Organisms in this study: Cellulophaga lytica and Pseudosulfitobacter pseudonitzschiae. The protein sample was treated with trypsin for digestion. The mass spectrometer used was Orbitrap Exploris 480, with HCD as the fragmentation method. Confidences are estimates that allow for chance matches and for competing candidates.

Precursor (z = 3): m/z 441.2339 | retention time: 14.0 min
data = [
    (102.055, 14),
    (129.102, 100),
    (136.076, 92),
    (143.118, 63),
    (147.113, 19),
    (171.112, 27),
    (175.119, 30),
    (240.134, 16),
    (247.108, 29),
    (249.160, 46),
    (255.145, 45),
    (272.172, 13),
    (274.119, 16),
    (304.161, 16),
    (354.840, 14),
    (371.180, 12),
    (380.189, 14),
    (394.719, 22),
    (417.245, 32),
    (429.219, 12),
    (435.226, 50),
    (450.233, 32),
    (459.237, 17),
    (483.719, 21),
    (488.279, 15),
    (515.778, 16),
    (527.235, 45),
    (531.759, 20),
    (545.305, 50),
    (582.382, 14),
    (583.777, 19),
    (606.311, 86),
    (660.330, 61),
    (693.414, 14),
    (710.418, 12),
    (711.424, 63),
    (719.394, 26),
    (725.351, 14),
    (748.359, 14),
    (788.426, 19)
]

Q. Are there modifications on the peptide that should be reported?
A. No reportable modification.

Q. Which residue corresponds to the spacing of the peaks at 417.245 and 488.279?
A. A difference of 71.034 is observed; it matches alanine (A), residue mass 71.037.

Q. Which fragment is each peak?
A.
102.06  imm(E)
136.08  imm(Y)
175.12  y1
274.12  b2-H2O
304.16  y2
380.19  b6-H2O(2+)
394.72  y7(2+)
417.25  y3
435.23  precursor-H2O(3+)
450.23  y8-H2O(2+)
459.24  y8(2+)
488.28  y4
515.78  y9(2+)
545.31  y5
660.33  y6
788.43  y7

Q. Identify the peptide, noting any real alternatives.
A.
1. QYIEKDGALER | 90%

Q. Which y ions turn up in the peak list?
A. y1, y2, y3, y4, y5, y6, y7, y8 and y9.

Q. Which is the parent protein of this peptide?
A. ATPase AAA-2 domain protein (Celly_2413, F0RHG4, Cellulophaga lytica), residues 354 to 364.